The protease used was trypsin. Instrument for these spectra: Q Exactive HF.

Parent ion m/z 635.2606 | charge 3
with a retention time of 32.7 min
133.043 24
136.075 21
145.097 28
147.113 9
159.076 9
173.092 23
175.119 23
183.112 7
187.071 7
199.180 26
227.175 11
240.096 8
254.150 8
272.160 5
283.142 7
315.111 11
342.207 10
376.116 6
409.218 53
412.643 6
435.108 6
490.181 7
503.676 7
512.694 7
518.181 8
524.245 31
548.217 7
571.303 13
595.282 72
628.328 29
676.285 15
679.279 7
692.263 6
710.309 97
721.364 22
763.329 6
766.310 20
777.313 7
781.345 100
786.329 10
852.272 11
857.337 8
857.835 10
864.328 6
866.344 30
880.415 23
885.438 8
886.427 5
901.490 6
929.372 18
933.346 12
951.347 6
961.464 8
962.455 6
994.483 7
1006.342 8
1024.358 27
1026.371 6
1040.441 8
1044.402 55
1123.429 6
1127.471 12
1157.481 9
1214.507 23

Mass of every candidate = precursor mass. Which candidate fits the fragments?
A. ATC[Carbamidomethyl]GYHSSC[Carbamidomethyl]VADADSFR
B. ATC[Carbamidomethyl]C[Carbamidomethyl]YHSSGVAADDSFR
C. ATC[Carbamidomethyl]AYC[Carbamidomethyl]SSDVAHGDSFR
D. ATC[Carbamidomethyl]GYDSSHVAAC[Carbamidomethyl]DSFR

A, sequence ATC[Carbamidomethyl]GYHSSC[Carbamidomethyl]VADADSFR.

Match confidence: near certain, 99%
Ion assignments: 175.119 y1 +R | 409.218 y3 +SF | 524.245 y4 +D | 595.282 y5 +A | 710.309 y6 +D | 781.345 y7 +A | 880.415 y8 +V | 1040.441 y9 +C[Carbamidomethyl] | 1127.471 y10 +S | 1214.507 y11 +S | 676.285 y12++ +H | 786.329 y14++ +GY | 866.344 y15++ +C[Carbamidomethyl] | 173.092 b2 +AT | 864.328 b8 | 1024.358 b9 +C[Carbamidomethyl] | 1123.429 b10 +V | 763.329 y7-H2O | 857.337 y15-H2O++ | 857.835 y15-NH3++ | 315.111 b3-H2O | 1006.342 b9-H2O | 503.676 b9-H2O++ | 145.097 a2 | 159.076 int(AD-CO) | 187.071 int(AD) | 518.181 int(C[Carbamidomethyl]GYH) | 133.043 C(cam) immonium | 136.075 Y immonium